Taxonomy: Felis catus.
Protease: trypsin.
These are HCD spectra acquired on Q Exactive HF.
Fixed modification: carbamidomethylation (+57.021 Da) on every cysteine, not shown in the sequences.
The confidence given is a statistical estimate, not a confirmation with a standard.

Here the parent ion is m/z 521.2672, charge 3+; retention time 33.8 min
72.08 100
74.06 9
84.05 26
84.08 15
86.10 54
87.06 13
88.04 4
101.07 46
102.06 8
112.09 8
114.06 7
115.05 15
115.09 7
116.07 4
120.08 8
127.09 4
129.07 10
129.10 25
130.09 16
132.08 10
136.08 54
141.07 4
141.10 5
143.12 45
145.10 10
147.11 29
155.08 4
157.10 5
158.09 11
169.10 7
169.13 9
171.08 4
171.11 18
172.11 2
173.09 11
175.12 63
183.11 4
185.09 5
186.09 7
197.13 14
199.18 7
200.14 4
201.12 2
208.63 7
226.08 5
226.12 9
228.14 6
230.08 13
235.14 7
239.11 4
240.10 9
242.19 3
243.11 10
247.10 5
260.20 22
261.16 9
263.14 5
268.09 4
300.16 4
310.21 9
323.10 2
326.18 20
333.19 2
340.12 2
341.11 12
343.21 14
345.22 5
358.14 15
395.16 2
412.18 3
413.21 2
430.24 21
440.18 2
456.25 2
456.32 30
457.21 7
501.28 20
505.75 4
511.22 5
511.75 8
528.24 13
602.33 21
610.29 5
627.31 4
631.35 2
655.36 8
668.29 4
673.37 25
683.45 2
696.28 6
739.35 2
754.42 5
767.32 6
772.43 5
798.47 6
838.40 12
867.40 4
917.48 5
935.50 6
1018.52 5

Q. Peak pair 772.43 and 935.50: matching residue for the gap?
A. The distance between the peaks is 163.07, which fits the residue mass of tyrosine (Y), 163.06.

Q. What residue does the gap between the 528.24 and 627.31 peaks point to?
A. Gap: 99.07 | Match: valine (V) | Residue mass: 99.07

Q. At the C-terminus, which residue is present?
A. Arginine, symbol R.

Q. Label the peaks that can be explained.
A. immonium V 72.08 | immonium T 74.06 | immonium Q-NH3 84.05 | immonium N 87.06 | immonium D 88.04 | immonium Q 101.07 | immonium R-NH3 112.09 | immonium Y 136.08 | internal-PA-CO 141.10 | a2+ 143.12 | internal-AT-CO 145.10 | internal-AT-H2O 155.08 | internal-SP-CO 157.10 | y1-NH3+ 158.09 | internal-PA 169.10 | b2+ 171.11 | y3++ 172.11 | internal-AT 173.09 | y1+ 175.12 | internal-SP 185.09 | internal-QV-CO 200.14 | internal-QV 228.14 | internal-DN 230.08 | internal-VY-CO 235.14 | internal-VY 263.14 | y3-NH3+ 326.18 | y3+ 343.21 | y4-NH3+ 413.21 | y4+ 430.24 | internal-VDNQ 457.21 | y5+ 501.28 | b5-NH3+ 511.22 | b5+ 528.24 | y6+ 602.33 | b6-NH3+ 610.29 | b6+ 627.31 | y7-H2O+ 655.36 | y7+ 673.37 | y8-H2O+ 754.42 | y8+ 772.43 | y9-H2O+ 917.48 | y9+ 935.50

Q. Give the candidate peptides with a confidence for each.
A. AVDNQVYVATASPAR (confidence 99%)
Probably co-isolated: GGQDNIPVLK/2 at m/z 520.79, with b2+ 115.05 | y1+ 147.11 | b3+ 243.11 | y2+ 260.20 | b4+ 358.14 | y4+ 456.32 | y6+ 683.45 | y7+ 798.47